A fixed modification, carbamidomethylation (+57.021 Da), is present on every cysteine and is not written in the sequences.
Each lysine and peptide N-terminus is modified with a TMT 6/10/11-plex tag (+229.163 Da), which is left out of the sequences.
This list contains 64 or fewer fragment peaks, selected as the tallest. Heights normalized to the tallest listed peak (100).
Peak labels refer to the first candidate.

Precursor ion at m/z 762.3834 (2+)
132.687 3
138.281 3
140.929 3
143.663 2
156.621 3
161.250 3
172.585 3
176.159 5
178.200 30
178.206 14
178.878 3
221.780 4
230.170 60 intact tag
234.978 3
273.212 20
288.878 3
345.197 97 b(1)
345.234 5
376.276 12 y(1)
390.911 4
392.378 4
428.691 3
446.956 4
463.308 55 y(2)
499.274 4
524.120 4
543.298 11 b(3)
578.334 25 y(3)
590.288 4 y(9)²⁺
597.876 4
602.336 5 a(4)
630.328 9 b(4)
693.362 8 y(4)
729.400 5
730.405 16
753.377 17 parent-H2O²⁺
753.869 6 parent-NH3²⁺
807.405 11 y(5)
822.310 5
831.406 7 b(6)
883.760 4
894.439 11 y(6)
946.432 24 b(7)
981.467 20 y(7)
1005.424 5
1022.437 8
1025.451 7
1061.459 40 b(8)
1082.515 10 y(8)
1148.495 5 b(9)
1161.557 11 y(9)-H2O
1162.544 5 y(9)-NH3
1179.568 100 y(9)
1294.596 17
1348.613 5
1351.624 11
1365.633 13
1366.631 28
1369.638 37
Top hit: DPTSSNDDSK, probability 0.99
Modified residues: only the fixed ones; Molecular formula: C56[13C]8H104N14[15N]2O26; Matched intensity: 65%; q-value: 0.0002; Source protein: CCR4-NOT transcription complex subunit 2 (Cnot2, Q8C5L3); Location: 290-299; Stretches of unproven order: none

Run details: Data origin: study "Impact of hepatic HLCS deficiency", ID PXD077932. Origin (species): Mus musculus. Experimental condition: run type: fraction series; material: liver; genotype: Hlcs floxed; time: 24 h fasted; tmt mix: eGFP-injected control and iCre-injected Hlcs liver knockout; fraction: 11. Protein digestion was performed with trypsin. Setup: Orbitrap Fusion Lumos, HCD.